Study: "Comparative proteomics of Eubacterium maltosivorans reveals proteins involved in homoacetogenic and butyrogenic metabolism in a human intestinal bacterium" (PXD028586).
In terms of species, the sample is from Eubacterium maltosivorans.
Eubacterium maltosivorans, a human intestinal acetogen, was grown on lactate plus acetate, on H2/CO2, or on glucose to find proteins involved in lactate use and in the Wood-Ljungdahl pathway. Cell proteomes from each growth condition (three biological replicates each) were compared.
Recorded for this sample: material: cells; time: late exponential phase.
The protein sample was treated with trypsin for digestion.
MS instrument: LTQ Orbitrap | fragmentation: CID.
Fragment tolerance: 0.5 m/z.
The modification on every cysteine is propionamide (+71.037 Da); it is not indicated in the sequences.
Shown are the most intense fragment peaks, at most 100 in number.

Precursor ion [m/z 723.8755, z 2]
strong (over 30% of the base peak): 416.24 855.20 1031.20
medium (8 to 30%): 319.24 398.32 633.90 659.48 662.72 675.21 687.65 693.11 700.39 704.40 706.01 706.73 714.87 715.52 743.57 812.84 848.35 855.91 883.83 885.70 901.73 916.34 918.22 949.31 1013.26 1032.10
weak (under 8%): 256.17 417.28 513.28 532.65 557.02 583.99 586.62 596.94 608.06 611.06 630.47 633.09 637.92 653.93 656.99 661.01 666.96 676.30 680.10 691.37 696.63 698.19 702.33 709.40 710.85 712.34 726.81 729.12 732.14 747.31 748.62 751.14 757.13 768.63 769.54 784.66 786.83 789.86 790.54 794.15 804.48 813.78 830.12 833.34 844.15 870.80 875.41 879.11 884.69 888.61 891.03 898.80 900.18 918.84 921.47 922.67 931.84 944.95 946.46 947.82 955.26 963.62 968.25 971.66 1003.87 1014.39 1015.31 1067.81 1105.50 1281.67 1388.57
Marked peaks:
  732.14 y7
  918.22 y9
  1031.20 y10
  416.24 b4
  900.18 y9-H2O
  1013.26 y10-H2O
  417.28 b4 13C
  1032.10 y10 13C
Suggested sequence: SDVNLDATVKEAGK (85%); something unlisted (15%)
Mods: none | Elemental formula: C60H103N17O24 | Precursor error: +0.2 ppm | Matched intensity: 24% | Protein's organism: Eubacterium maltosivorans | Precursor neutral mass: 1445.736 Da | Residues whose order the peaks leave open: S1-N4, D6-A7, T8-K14